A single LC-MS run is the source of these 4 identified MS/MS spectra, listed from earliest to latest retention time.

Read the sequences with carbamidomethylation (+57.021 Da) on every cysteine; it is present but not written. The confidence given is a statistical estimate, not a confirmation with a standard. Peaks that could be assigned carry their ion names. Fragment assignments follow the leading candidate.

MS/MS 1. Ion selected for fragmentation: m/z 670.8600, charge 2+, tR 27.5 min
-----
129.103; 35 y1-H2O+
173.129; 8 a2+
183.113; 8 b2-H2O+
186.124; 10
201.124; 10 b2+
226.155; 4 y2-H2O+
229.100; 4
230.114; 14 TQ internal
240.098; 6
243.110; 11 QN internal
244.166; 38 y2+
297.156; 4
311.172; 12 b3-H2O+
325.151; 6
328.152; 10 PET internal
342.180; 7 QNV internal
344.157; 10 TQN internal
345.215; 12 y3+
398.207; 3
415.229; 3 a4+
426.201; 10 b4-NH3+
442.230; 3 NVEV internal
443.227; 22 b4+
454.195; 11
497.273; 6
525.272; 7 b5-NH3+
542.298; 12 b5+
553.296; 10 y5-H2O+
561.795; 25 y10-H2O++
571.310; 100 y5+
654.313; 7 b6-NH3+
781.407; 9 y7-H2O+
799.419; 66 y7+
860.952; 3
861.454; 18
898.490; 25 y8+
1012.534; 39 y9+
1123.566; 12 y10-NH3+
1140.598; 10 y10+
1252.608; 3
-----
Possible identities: {"VTQNVEVPETPK": "99%"}
Modifications: none

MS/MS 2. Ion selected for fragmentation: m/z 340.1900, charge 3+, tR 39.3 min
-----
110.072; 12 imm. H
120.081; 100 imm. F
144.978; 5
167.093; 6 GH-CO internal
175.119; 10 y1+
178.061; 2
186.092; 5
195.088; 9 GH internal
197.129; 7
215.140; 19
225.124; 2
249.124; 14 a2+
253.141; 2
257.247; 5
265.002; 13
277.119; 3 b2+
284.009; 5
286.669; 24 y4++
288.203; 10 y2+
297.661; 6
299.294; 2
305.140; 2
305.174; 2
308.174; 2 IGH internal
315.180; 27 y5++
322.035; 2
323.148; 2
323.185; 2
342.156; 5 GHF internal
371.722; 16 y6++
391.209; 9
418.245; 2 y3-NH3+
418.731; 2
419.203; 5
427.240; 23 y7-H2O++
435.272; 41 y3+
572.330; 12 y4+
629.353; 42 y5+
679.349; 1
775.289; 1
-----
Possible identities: {"FEIGHFLR": "90%"}
Modifications: none

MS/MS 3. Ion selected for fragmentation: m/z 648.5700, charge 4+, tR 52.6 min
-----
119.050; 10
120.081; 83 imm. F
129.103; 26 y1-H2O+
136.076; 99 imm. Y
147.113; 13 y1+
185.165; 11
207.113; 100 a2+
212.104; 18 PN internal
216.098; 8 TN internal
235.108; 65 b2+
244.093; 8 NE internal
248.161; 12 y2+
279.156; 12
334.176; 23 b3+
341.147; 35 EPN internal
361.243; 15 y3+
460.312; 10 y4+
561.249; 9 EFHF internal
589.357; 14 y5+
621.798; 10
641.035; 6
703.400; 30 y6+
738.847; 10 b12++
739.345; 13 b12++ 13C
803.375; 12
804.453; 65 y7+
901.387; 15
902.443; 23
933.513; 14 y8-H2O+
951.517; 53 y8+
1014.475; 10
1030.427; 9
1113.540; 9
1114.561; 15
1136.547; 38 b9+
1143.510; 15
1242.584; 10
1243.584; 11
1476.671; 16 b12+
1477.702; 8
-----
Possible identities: {"SFVLEFHFEPNEYFTNEVLTK with an M+1 precursor": "90%"}
Modifications: none

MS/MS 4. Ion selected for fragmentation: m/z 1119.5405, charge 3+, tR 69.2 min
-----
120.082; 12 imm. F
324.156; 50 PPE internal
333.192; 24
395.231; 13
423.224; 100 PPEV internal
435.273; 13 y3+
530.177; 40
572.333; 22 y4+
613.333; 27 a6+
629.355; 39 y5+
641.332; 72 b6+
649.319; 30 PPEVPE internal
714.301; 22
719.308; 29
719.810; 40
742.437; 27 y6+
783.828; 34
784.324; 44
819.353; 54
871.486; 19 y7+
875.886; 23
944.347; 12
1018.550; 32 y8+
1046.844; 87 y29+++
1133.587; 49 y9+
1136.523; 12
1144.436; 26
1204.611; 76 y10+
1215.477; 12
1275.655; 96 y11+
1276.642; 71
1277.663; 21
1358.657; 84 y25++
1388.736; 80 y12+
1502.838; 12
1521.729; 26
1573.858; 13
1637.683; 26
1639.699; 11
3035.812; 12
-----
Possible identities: {"FAPPEVPESGDLDDDAEAILAADFEIGHFLR": "90%"}
Modifications: none

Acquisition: The sample derives from Homo sapiens. MS/MS fragmentation: HCD.